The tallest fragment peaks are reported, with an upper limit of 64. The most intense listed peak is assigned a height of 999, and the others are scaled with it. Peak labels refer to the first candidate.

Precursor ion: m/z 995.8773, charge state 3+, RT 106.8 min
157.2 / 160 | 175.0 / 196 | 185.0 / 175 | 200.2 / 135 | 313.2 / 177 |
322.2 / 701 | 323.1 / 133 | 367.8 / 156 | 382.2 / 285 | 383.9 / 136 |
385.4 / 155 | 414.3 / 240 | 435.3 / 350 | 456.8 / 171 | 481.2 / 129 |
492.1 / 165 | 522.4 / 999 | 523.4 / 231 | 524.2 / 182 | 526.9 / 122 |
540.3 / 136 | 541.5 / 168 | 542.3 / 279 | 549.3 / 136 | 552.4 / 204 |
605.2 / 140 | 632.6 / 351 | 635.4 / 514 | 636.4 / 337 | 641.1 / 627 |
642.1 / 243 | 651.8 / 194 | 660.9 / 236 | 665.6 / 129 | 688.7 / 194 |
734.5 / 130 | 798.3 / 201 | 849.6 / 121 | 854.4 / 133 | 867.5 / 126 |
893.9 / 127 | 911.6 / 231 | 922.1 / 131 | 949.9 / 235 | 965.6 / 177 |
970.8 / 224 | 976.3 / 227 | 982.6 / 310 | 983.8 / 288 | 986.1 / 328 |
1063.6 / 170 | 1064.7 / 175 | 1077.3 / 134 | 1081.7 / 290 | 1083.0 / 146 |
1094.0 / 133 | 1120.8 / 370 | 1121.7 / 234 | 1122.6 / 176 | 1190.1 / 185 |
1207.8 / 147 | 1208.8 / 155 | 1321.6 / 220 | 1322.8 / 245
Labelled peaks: 175.0 [y1 +R]; 322.2 [y2 +F]; 435.3 [y3 +L]; 522.4 [y4 +S]; 635.4 [y5 +L]; 734.5 [y6 +V]; 367.8 [y6²⁺]; 1063.6 [y9 +SQN]; 1120.8 [y10 +G]; 1207.8 [y11 +S]; 185.0 [b2 +AL]; 313.2 [b3 +Q]; 414.3 [b4 +T]; 542.3 [b5 +Q]; 911.6 [b8 +QQL]; 982.6 [b9 +A]; 1081.7 [b10 +V]; 641.1 [b12²⁺ +QA]; 965.6 [b9-NH3]; 523.4 [y4 isotope]; 1121.7 [y10 isotope]
Peptide call: ALQTQQQLAVQALSIANSGSQNVLSLFR
Posterior probability: 0.99
Not ruled out: -
Modified residues: none; Molecular formula: C129H217N39O42; Explained intensity: 46%; Taxon: Methylorubrum extorquens

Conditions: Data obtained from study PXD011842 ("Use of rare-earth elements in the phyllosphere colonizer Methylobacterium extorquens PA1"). The sample was sourced from Methylorubrum extorquens PA1. Recorded for this sample: strain: PA1; material: bacterial cells. The protein sample was treated with trypsin for digestion. Acquisition details: instrument Orbitrap Fusion, fragmentation HCD. Fragment tolerance: 0.5 m/z.